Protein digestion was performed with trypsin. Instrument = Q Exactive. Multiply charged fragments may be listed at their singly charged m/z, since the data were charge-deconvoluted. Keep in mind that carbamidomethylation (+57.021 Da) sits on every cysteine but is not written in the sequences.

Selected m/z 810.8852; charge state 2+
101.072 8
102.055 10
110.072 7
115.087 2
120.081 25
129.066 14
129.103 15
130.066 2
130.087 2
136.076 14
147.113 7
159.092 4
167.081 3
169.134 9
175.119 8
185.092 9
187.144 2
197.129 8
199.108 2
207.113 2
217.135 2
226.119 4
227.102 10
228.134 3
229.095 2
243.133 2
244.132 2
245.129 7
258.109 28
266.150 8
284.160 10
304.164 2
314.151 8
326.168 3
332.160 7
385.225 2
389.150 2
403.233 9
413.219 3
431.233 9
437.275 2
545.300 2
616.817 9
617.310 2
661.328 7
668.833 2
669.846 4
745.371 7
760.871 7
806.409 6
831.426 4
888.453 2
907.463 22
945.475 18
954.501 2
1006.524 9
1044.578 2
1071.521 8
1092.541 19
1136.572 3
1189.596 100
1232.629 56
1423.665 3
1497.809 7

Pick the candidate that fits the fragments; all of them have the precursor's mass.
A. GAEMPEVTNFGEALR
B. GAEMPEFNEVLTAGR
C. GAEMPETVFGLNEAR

Choice A (GAEMPEVTNFGEALR). Matched b and y ions by option: 10 for A, 7 for B and 8 for C.

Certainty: almost certain
Annotation: a2 = 101.072; Imm-E = 102.055; Imm-F = 120.081; b2 = 129.066; y1 = 175.119; b3 = 258.109; b4 = 389.150; y5 = 545.300; y11 2+ = 616.817; y7 = 806.409; y8 = 907.463; y9 = 1006.524; y11 = 1232.629